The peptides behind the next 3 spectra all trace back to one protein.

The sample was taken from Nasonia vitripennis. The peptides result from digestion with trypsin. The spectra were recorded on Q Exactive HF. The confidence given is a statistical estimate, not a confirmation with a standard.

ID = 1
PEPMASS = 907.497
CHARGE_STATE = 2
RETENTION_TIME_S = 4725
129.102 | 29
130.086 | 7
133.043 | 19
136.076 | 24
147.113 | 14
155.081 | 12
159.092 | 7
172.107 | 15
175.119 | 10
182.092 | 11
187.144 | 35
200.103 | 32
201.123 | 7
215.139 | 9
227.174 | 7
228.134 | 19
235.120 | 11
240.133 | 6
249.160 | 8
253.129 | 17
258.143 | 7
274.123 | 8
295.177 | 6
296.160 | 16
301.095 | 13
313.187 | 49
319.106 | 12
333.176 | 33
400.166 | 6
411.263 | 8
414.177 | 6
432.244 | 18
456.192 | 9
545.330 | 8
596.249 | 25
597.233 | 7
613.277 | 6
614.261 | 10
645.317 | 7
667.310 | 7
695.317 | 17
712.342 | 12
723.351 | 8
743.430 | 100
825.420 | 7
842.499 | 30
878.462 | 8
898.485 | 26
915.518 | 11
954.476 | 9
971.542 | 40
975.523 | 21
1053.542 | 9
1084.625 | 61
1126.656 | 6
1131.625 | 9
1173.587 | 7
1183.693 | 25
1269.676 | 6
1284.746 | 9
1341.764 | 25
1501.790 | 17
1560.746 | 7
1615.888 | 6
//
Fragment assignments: 147.113 (y1 +K), 333.176 (y3 +GE), 432.244 (y4 +V), 545.330 (y5 +L), 743.430 (y7 +PT), 842.499 (y8 +V), 971.542 (y9 +E), 1084.625 (y10 +I), 1183.693 (y11 +V), 1284.746 (y12 +T), 1341.764 (y13 +G), 1501.790 (y14 +C[Carbamidomethyl]), 200.103 (b2 +QA), 313.187 (b3 +L), 129.102 (y1-18), 130.086 (y1-17), 258.143 (y2-18), 182.092 (b2-18), 295.177 (b3-18), 296.160 (b3-17), 456.192 (b4-17), 613.277 (b6-18), 614.261 (b6-17), 712.342 (b7-18), 825.420 (b8-18), 954.476 (b9-18), 1053.542 (b10-18), 172.107 (a2), 898.485 (precursor-18^2), 187.144 (internal TL-28), 201.123 (internal TV), 215.139 (internal TL), 274.123 (internal LC[Carbamidomethyl]), 301.095 (internal C[Carbamidomethyl]GT-18), 319.106 (internal C[Carbamidomethyl]GT), 411.263 (internal VPTL), 133.043 (immonium C(cam))
Sequence: QALC[Carbamidomethyl]GTVIEVPTLVGEK, 90%

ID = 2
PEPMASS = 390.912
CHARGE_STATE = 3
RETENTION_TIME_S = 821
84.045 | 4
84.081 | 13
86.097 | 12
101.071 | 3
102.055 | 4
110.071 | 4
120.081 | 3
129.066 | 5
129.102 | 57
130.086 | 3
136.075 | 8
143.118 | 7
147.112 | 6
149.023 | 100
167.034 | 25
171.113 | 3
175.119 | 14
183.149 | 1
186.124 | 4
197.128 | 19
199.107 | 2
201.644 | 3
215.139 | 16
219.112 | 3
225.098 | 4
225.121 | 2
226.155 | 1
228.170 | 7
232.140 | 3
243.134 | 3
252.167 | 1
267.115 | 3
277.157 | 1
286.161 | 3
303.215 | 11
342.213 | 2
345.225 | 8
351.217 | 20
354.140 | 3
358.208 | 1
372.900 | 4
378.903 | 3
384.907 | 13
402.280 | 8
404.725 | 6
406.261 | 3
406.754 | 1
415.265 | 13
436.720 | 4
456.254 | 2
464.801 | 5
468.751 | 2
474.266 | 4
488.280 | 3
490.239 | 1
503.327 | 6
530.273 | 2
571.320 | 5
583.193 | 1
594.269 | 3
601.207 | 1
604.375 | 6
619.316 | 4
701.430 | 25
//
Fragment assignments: 175.119 (y1 +R), 303.215 (y2 +K), 402.280 (y3 +V), 201.644 (y3^2), 503.327 (y4 +T), 252.167 (y4^2), 604.375 (y5 +T), 701.430 (y6 +P), 351.217 (y6^2), 415.265 (y7^2 +K), 464.801 (y8^2 +V), 243.134 (b2 +EI), 342.213 (y6-18^2), 406.261 (y7-18^2), 406.754 (y7-17^2), 225.121 (b2-18), 102.055 (a1), 215.139 (a2), 384.907 (precursor-18^3), 84.045 (immonium E-18), 84.081 (immonium K-17), 86.097 (immonium L/I)
Sequence: EIVKPTTVKR, 99%

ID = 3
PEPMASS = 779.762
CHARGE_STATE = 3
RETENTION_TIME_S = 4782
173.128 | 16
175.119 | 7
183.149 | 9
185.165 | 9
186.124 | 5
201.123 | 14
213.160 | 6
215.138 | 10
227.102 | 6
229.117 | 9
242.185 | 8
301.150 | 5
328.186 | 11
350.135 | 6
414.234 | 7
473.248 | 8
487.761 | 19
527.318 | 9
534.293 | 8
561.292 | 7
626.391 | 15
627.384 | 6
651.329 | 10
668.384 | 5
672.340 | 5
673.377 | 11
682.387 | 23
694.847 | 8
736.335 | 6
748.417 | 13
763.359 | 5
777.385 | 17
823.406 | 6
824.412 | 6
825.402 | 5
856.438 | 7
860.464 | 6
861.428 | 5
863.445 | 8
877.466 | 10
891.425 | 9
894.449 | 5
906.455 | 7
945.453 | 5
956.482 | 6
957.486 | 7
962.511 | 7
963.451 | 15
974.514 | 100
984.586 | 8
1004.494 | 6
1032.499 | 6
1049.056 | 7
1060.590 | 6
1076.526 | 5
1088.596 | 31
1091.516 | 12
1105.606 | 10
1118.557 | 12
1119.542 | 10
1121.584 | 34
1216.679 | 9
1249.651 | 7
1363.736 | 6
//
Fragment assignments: 534.293 (y5), 748.417 (y7 +TL), 877.466 (y8 +E), 974.514 (y9 +P), 487.761 (y9^2), 1121.584 (y10 +F), 561.292 (y10^2), 856.438 (y15^2), 962.511 (y17^2 +LV), 186.124 (b2 +KG), 301.150 (b3 +D), 414.234 (b4 +L), 527.318 (b5 +L), 626.391 (b6 +V), 1088.596 (b10), 1216.679 (b11 +K), 1363.736 (b12 +F), 682.387 (b12^2), 201.123 (y2-17), 957.486 (b9-18), 673.377 (b12-18^2), 185.165 (internal LV-28), 213.160 (internal LV), 215.138 (internal TL), 227.102 (internal PE), 229.117 (internal DL), 242.185 (internal IK), 350.135 (internal SFD)
Sequence: KGDLLVSFDIKFPETLTQSAK, 99%

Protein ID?
J domain-containing protein (A0A7M7IRE2).

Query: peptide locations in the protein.
QALCGTVIEVPTLVGEK (285-301), EIVKPTTVKR (309-318), KGDLLVSFDIKFPETLTQSAK (333-353).

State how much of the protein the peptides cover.
That is 48 of 362 residues, so 13%.